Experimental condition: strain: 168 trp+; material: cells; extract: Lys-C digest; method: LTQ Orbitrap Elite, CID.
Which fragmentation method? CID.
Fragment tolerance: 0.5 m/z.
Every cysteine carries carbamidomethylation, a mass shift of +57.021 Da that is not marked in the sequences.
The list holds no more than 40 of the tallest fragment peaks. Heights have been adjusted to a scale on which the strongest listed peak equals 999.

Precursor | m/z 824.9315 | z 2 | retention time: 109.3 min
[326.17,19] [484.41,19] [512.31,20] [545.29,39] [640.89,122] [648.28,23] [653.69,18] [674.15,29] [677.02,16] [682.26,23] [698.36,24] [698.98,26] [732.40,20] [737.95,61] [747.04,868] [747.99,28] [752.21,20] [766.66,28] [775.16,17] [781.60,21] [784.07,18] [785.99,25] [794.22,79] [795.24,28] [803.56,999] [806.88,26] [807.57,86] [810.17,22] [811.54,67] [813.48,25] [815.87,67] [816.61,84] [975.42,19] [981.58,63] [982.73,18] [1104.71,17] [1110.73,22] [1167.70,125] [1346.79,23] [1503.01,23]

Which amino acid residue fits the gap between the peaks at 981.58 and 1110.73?
The separation is 129.15, consistent with glutamate (E) at residue mass 129.04.

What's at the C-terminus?
The residue is lysine (K).

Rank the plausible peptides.
[Carbamyl]-LPDIGEGIHEGEIVK
Est. probability: 0.85
Lower-ranked matches: -

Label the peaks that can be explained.
545.29 (y5), 640.89 (y12(2+)), 698.36 (y13(2+)), 737.95 (y14-H2O(2+)), 747.04 (y14(2+)), 811.54 (y7), 981.58 (y9), 982.73 (y9 13C), 1104.71 (b10), 1110.73 (y10), 1167.70 (y11), 1503.01 (b14)

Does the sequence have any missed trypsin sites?
None.

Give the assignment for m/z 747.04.
The annotation at m/z 747.04 is y14(2+), which stands for the last 14 residues (PDIGEGIHEGEIVK), charge 2+.

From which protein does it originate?
Dihydrolipoyllysine-residue acetyltransferase component of pyruvate dehydrogenase complex (pdhC, P21883), residues 7 to 21.

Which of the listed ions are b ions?
b10 and b14.